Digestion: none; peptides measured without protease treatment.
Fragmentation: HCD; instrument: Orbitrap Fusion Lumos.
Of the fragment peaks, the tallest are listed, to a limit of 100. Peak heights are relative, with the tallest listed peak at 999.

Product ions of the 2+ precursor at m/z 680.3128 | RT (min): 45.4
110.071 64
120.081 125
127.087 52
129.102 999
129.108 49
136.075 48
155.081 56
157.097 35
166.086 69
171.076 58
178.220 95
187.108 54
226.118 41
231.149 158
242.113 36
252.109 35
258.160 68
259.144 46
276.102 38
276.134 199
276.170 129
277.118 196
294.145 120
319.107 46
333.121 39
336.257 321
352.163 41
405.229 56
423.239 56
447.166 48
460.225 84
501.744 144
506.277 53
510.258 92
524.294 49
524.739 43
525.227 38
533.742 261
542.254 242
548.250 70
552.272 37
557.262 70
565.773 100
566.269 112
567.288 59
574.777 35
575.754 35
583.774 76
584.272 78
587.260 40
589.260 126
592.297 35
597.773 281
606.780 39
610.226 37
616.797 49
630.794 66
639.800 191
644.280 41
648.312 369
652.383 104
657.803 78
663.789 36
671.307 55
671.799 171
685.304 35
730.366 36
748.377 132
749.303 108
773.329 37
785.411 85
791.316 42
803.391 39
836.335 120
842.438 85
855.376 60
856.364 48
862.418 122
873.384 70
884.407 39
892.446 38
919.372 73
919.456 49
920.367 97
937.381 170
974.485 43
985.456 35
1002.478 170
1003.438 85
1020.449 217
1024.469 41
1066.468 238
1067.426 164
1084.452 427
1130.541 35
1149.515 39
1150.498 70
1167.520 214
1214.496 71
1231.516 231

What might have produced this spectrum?
KFFTSHNGM[Oxidation]QF (99%)

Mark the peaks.
1084.452 (y9), 648.312 (p-CH4SO++), 597.773 (b10++), 533.742 (b9++), 1066.468 (b9), 1231.516 (y10), 1020.449 (y9-CH4SO), 1167.520 (y10-CH4SO), 276.134 (y2-H2O), 277.118 (y2-NH3), 671.799 (p-NH3++), 937.381 (y8), 1002.478 (b9-CH4SO), 1067.426 (y9-NH3), 748.377 (b6), 276.170 (b2), 589.260 (b10-NH3++), 120.081 (imm. F), 862.418 (b7), 836.335 (y7), 294.145 (y2), 749.303 (y6), 460.225 (b8++), 919.372 (y8-H2O), 1214.496 (y10-NH3), 873.384 (y8-CH4SO), 166.086 (y1), 258.160 (b2-H2O), 110.071 (imm. H), 405.229 (b3-H2O), 423.239 (b3), 671.307 (p-H2O++), 506.277 (b4-H2O), 447.166 (NGM[Oxidation]Q internal), 259.144 (b2-NH3), 319.107 (NGM[Oxidation] internal), 524.739 (b9-H2O++), 333.121 (GM[Oxidation]Q internal), 525.227 (b9-NH3++), 730.366 (b6-H2O), 685.304 (y6-CH4SO), 1130.541 (b10-CH4SO)

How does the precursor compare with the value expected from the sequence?
The m/z should be 680.3112 in theory, so the error is +2.4 ppm.